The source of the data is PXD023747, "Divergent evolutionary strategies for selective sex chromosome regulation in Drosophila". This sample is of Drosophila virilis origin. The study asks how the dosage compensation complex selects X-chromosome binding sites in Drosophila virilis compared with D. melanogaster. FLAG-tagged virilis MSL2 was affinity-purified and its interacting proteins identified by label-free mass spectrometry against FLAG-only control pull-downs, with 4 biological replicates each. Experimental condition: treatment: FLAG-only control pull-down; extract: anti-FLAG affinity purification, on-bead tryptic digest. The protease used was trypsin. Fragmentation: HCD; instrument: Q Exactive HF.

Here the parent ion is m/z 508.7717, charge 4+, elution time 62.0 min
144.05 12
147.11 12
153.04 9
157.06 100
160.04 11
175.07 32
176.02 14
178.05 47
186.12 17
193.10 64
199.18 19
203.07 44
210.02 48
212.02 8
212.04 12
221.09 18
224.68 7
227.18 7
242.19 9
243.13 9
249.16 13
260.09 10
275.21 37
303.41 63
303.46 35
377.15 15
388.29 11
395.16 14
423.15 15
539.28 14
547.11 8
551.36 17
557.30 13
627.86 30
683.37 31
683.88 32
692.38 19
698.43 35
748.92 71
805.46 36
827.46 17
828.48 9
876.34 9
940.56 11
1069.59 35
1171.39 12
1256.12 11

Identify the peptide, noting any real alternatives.
* SDGYILEGKELEFYLKK [very high, 99%]

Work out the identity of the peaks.
147.11 is y1+; 175.07 is a2+; 186.12 is internal GK; 193.10 is internal GY-CO; 199.18 is internal IL-CO; 203.07 is b2+; 221.09 is internal GY; 227.18 is internal IL; 242.19 is internal LK; 243.13 is internal LE; 260.09 is b3+; 275.21 is y2+; 388.29 is y3+; 395.16 is a4+; 423.15 is b4+; 551.36 is y4+; 627.86 is y10++; 683.37 is y11-H2O++; 683.88 is y11-H2O++ 13C; 692.38 is y11++; 698.43 is y5+; 748.92 is y12++; 805.46 is y13++; 827.46 is y6+; 940.56 is y7+; 1069.59 is y8+

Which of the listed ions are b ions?
b2, b3 and b4.